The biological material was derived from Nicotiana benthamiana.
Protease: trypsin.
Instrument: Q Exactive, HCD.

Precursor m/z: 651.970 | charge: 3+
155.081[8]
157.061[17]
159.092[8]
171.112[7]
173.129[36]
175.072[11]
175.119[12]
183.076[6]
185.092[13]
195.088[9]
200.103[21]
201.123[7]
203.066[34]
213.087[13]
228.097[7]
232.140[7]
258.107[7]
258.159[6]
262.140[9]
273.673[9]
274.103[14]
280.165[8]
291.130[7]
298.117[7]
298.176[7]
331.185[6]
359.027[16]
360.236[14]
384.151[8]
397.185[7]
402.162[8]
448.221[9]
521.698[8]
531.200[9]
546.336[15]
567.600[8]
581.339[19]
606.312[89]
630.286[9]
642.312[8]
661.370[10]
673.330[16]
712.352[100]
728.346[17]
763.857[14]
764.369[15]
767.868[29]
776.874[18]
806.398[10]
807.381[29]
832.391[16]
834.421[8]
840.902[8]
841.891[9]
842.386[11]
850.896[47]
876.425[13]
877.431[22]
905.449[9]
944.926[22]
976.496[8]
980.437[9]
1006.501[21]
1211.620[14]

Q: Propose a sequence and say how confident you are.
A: SDAQEPDPEGRVPQWDK 0.99

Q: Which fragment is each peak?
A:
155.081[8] none
157.061[17] none
159.092[8] Imm-W
171.112[7] none
173.129[36] none
175.072[11] a2+
175.119[12] none
183.076[6] none
185.092[13] int. PD-CO
195.088[9] none
200.103[21] int. AQ
201.123[7] none
203.066[34] b2+
213.087[13] int. PD
228.097[7] none
232.140[7] none
258.107[7] int. QE
258.159[6] none
262.140[9] y2+
273.673[9] none
274.103[14] b3+
280.165[8] none
291.130[7] none
298.117[7] none
298.176[7] none
331.185[6] none
359.027[16] none
360.236[14] none
384.151[8] b4-H2O+
397.185[7] none
402.162[8] b4+
448.221[9] y3+
521.698[8] none
531.200[9] b5+
546.336[15] none
567.600[8] none
581.339[19] none
606.312[89] y10++
630.286[9] none
642.312[8] none
661.370[10] none
673.330[16] y5+
712.352[100] y12++
728.346[17] none
763.857[14] none
764.369[15] none
767.868[29] y13-H2O++
776.874[18] y13++
806.398[10] none
807.381[29] none
832.391[16] y14-NH3++
834.421[8] none
840.902[8] y14++
841.891[9] none
842.386[11] none
850.896[47] none
876.425[13] y15++
877.431[22] none
905.449[9] none
944.926[22] none
976.496[8] none
980.437[9] none
1006.501[21] none
1211.620[14] y10+